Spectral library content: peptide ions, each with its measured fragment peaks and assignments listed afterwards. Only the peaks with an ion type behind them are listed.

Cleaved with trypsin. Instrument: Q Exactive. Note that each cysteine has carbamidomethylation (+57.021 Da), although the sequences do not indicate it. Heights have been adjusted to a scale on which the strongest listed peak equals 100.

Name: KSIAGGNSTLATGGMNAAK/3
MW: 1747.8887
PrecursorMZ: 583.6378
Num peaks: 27
104.053 9 Imm-M
129.102 100 y1-H2O
130.086 39 y1-NH3
141.066 8 TG-H2O internal
145.097 10 y3 2+
147.113 35 y1
159.077 10 TG internal
173.093 7 AT internal
186.088 20 NA internal
216.098 14 TGG internal
218.149 23 y2
246.091 9 MN internal
289.186 17 y3
386.202 11 y4-NH3
400.255 10 b4
403.229 29 y4
514.298 9 b6
591.290 11 y6
628.346 10 b7
648.312 77 y7
697.355 47 b8-H2O
749.364 56 y8
798.412 36 b9-H2O
799.402 20 b9-NH3
802.384 18 y9-H2O
816.415 30 b9
820.392 43 y9
Confidence: almost certain, 99%

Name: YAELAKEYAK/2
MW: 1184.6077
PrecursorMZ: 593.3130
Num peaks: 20
102.055 5 Imm-E
129.102 26 y1-H2O
130.086 9 y1-NH3
136.076 100 Imm-Y
147.113 11 y1
173.092 6 AE-CO internal
200.139 7 y2-H2O
201.087 7 AE internal
207.113 47 a2
218.150 5 y2
235.107 30 b2
314.172 3 AEL internal
364.151 9 b3
381.212 9 y3
492.245 10 y4-H2O
510.254 8 y4
638.348 7 y5
709.384 14 y6
822.469 4 y7
951.510 4 y8
Confidence: almost certain, 99%